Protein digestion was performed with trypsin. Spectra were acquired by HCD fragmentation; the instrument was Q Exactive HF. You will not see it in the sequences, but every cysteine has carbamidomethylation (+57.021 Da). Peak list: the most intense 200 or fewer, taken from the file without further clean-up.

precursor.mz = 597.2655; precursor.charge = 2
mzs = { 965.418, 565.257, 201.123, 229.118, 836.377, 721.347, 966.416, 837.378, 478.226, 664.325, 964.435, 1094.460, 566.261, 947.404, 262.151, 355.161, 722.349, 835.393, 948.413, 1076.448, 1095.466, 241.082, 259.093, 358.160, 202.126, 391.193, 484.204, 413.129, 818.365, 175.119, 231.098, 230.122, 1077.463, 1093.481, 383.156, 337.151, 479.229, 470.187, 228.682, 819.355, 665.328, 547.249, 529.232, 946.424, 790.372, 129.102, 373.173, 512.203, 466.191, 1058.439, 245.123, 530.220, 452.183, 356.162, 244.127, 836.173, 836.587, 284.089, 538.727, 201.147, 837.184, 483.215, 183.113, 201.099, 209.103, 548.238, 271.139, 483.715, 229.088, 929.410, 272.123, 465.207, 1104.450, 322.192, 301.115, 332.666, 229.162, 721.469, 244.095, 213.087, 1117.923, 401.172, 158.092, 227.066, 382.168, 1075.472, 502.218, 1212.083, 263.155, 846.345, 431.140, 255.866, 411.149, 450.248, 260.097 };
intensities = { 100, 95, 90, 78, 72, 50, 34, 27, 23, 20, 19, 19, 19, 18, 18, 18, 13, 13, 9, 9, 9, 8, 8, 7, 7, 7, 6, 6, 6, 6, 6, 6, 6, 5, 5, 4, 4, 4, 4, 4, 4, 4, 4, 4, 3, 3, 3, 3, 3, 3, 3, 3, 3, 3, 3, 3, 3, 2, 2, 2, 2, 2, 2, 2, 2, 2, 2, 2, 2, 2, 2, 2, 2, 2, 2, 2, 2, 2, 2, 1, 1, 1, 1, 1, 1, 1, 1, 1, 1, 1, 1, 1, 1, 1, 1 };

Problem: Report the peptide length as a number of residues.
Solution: It contains 11 residues.

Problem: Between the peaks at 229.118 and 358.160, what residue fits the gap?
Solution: The gap comes to 129.042. The residue that fits is glutamate (E), residue mass 129.043.

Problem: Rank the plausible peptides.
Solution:
- VEEN[Deamidated]GVSSESR, 0.99

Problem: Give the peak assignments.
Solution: 158.092 = y1-NH3 | 175.119 = y1 | 201.123 = a2 | 202.126 = a2 isotope | 229.118 = b2 | 230.122 = b2 isotope | 231.098 = int. EE-CO | 241.082 = int. EE-H2O | 244.127 = int. GVS | 245.123 = y2-NH3 | 259.093 = int. EE | 260.097 = int. EE isotope | 262.151 = y2 | 263.155 = y2 isotope | 272.123 = int. N[Deamidated]GV | 332.666 = y6(2+) | 358.160 = b3 | 391.193 = y3 | 431.140 = int. EEN[Deamidated]G | 478.226 = y4 | 479.229 = y4 isotope | 483.215 = y9(2+) | 483.715 = y9(2+) isotope | 512.203 = b5-H2O | 538.727 = y10-H2O(2+) | 547.249 = y5-H2O | 565.257 = y5 | 566.261 = y5 isotope | 664.325 = y6 | 665.328 = y6 isotope | 721.347 = y7 | 722.349 = y7 isotope | 818.365 = y8-H2O | 819.355 = y8-NH3 | 836.377 = y8 | 837.378 = y8 isotope | 947.404 = y9-H2O | 948.413 = y9-H2O isotope | 965.418 = y9 | 966.416 = y9 isotope | 1076.448 = y10-H2O | 1094.460 = y10 | 1095.466 = y10 isotope